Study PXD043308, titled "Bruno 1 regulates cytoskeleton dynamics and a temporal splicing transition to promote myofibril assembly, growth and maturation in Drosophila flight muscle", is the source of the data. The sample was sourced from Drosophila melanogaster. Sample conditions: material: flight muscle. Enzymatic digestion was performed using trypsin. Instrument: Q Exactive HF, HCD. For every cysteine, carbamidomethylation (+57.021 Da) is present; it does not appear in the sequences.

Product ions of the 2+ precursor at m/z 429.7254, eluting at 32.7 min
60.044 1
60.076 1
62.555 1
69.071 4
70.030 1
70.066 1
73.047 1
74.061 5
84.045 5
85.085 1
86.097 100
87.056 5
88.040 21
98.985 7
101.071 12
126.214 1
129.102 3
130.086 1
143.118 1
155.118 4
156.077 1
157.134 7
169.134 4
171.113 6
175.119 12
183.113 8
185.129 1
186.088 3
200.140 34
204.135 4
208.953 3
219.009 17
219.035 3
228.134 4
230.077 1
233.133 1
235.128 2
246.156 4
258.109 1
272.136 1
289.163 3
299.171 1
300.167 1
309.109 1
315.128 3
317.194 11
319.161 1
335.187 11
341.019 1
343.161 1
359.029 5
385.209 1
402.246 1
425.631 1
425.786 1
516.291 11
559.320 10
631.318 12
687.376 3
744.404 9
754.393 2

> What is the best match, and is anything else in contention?
#1 NLDNLNR, 99%

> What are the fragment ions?
immonium L/I 86.097, a1 87.056, immonium D 88.040, y1 175.119, a2 200.140, b2 228.134, int(DN) 230.077, y2-NH3 272.136, y2 289.163, b3 343.161, y3 402.246, y4 516.291, y5 631.318, y6 744.404
Looks chimeric with: IGQEIAAR (2+, m/z 429.25): b2 171.113, y2 246.156, b3 299.171, y3 317.194, y5 559.320, y6 687.376